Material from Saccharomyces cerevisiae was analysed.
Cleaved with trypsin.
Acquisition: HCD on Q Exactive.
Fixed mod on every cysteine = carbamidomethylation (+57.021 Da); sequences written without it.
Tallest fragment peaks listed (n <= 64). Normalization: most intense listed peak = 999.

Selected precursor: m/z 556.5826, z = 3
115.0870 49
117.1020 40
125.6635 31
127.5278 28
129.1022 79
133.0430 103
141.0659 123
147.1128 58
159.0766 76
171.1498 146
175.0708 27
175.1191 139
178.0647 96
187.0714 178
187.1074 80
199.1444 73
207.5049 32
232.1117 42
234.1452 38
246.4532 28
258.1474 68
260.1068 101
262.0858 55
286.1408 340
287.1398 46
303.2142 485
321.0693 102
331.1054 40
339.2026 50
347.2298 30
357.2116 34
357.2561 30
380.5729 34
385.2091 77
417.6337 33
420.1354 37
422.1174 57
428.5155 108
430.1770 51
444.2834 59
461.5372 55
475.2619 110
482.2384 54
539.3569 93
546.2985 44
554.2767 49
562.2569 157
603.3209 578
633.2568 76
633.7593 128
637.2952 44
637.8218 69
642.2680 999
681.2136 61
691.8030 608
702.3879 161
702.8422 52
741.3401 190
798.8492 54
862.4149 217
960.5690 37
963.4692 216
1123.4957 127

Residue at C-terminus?
R (arginine).

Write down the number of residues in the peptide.
15 amino acid residues.

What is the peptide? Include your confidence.
ADVVCCTCVGAGDKR, probability 99%

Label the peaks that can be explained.
175.12: y1; 303.21: y2; 475.26: y4; 546.30: y5; 603.32: y6; 702.39: y7; 862.41: y8; 963.47: y9; 482.24: y9^2; 1123.50: y10; 562.26: y10^2; 642.27: y11^2; 691.80: y12^2; 461.54: y12^3; 741.34: y13^2; 798.85: y14^2; 187.07: b2; 286.14: b3; 385.21: b4; 633.26: y11-H2O^2; 633.76: y11-NH3^2; 159.08: a2; 258.15: a3; 357.21: a4; 171.15: int(VV-CO); 199.14: int(VV); 232.11: int(VC-CO); 260.11: int(VC); 262.09: int(CT); 321.07: int(CC); 420.14: int(VCC); 422.12: int(CCT); 133.04: immonium C(cam)